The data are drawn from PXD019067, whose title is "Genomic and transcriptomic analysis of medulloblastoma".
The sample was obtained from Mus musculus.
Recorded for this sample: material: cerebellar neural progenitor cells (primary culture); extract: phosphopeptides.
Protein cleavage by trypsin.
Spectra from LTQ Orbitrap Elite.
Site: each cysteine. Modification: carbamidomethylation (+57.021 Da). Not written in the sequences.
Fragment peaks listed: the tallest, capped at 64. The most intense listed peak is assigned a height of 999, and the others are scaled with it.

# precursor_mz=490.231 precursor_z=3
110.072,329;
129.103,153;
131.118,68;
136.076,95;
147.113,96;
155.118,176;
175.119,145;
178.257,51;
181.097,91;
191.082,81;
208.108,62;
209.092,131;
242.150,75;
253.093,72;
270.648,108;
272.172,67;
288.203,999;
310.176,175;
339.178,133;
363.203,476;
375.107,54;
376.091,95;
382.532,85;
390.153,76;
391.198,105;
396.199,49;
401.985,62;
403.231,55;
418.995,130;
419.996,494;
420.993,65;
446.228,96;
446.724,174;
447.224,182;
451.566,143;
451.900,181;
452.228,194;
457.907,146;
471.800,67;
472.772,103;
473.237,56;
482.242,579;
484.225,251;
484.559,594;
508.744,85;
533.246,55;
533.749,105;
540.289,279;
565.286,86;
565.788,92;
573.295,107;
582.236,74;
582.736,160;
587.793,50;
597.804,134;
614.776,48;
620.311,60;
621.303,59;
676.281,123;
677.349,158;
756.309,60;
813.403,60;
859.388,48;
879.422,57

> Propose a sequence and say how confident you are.
QPS(+79.97)IASQHHDIR
Probability: 99%

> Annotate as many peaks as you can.
* 110.072 = H immonium
* 175.119 = y1
* 208.108 = b2-H2O
* 209.092 = b2-NH3
* 253.093 = int. HD
* 270.648 = y4++
* 288.203 = y2
* 339.178 = y5++
* 375.107 = b3-H2O
* 376.091 = b3-NH3
* 390.153 = int. HHD
* 403.231 = y3
* 446.724 = y7++
* 447.224 = y7++ isotope
* 473.237 = y8-H2O++
* 482.242 = y8++
* 484.225 = precursor-H2O+++
* 540.289 = y4
* 573.295 = y10-H3PO4++
* 582.236 = b10-H2O++
* 677.349 = y5

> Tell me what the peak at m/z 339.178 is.
Peak at m/z 339.178, assigned y5++: the last 5 residues (HHDIR), charge 2+.

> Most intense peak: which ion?
Ion y2 is the peak at m/z 288.203: the last 2 residues (IR), charge 1+.

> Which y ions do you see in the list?
y1, y2, y3, y4, y5, y7 and y8.